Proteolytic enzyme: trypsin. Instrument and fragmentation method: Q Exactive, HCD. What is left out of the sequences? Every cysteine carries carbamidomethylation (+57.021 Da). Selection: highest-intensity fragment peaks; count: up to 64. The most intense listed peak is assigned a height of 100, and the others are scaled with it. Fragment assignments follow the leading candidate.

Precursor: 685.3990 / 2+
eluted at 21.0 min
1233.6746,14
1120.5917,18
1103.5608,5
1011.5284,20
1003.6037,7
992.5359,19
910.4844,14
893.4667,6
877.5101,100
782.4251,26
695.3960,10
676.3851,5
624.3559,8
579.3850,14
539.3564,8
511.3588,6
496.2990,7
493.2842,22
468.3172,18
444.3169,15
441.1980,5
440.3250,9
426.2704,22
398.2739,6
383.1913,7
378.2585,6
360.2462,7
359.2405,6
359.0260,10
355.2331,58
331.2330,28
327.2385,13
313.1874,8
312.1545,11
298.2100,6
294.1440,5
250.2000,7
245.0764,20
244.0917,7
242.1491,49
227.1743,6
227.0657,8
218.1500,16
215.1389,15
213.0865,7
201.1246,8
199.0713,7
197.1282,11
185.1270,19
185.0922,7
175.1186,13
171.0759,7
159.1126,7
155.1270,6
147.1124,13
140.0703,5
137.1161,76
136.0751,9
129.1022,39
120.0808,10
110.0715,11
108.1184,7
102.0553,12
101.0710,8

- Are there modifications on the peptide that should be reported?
  The answer is yes: a heavy SILAC label on K1 and a heavy SILAC label on R12.

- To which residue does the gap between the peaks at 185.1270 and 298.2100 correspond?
  Delta = 113.0830; match: leucine or isoleucine (L/I) (residue mass 113.0841).

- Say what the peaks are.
  185.13 (y_1 +R[Label:13C(6)15N(4)]); 298.21 (y_2 +I); 579.39 (y_5 +PAI); 877.51 (y_8 +PSN); 992.54 (y_9 +D); 1120.59 (y_10 +Q); 1233.67 (y_11 +L); 250.20 (b_2 +K[Label:13C(6)15N(2)]L); 378.26 (b_3 +Q); 493.28 (b_4 +D); 1103.56 (y_10-NH3); 360.25 (b_3-H2O); 676.39 (precursor-H2O 2+); 101.07 (imm. Q)

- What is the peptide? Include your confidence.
    K[Label:13C(6)15N(2)]LQDPSNPAIIR[Label:13C(6)15N(4)] (firm)

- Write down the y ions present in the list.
  y1, y2, y5, y8, y9, y10 and y11.

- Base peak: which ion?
  Assignment for m/z 877.5101: y_8, i.e. the last 8 residues (PSNPAIIR), charge 1+.

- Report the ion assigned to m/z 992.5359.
  m/z 992.5359, ion y_9, the last 9 residues (DPSNPAIIR), charge 1+.

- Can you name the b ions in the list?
  b2, b3 and b4.